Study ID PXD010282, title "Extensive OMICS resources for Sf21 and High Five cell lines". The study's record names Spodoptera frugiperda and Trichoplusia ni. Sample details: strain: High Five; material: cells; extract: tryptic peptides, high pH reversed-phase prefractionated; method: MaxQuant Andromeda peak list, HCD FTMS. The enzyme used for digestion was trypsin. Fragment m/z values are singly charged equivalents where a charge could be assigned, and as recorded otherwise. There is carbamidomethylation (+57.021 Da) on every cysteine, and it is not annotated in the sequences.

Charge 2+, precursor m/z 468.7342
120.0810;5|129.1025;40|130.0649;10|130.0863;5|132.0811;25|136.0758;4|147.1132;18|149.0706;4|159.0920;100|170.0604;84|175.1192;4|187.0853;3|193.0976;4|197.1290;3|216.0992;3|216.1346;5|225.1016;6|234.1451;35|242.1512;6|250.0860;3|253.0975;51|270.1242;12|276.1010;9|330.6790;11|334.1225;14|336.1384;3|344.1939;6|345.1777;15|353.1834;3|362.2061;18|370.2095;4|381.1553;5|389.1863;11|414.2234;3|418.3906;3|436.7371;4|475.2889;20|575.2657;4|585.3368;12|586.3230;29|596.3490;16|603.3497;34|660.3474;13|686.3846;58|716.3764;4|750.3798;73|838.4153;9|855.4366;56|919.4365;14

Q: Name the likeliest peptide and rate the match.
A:
* WM[Oxidation]QLQSK: 0.99

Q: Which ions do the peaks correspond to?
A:
| m/z | ion |
|---|---|
| 147.1132 | y1 |
| 234.1451 | y2 |
| 362.2061 | y3 |
| 475.2889 | y4 |
| 603.3497 | y5 |
| 750.3798 | y6 |
| 334.1225 | b2 |
| 575.2657 | b4 |
| 129.1025 | y1-H2O |
| 130.0863 | y1-NH3 |
| 216.1346 | y2-H2O |
| 344.1939 | y3-H2O |
| 345.1777 | y3-NH3 |
| 585.3368 | y5-H2O |
| 586.3230 | y5-NH3 |
| 686.3846 | y6-CH4SO |
| 270.1242 | b2-CH4SO |
| 436.7371 | precursor-CH4SO²⁺ |
| 216.0992 | internal-QS |
| 242.1512 | internal-QL |
| 276.1010 | internal-M[Oxidation]Q |
| 370.2095 | internal-QLQ |
| 389.1863 | internal-M[Oxidation]QL |
| 159.0920 | immonium W |